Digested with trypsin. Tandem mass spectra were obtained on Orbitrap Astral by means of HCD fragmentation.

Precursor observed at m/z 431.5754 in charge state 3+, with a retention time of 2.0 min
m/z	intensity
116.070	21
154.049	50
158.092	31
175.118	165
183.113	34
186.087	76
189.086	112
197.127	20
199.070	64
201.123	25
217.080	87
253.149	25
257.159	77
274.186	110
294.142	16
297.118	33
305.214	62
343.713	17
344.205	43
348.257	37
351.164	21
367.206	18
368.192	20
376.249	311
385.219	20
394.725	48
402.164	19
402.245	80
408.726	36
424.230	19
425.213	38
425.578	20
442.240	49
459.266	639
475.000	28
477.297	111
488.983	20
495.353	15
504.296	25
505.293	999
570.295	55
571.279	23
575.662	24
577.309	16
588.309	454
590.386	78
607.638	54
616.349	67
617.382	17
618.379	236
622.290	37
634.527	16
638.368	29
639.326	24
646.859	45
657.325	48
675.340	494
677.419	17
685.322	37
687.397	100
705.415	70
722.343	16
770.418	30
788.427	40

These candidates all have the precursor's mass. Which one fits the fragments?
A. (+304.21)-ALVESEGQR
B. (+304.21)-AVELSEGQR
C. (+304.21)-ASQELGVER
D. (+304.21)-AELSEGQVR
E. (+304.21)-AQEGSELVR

Answer: D
Matched b and y fragment ions: 2 for A, 2 for B, 2 for C, 10 for D and 3 for E.

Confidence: confident, 99%
Peak assignments:
mz,ion
175.12,y1
274.19,y2
402.25,y3
459.27,y4
588.31,y5
675.34,y6
788.43,y7
376.25,b1
505.29,b2
618.38,b3
158.09,y1-17
257.16,y2-17
385.22,y3-17
442.24,y4-17
570.30,y5-18
571.28,y5-17
657.33,y6-18
770.42,y7-18
687.40,b4-18
348.26,a1
477.30,a2
590.39,a3
646.86,parent^2+
183.11,internal LS-18
186.09,internal GQ
189.09,internal SE-28
199.07,internal SE-18
201.12,internal LS
217.08,internal SE
402.16,internal SEGQ
305.21,intact tag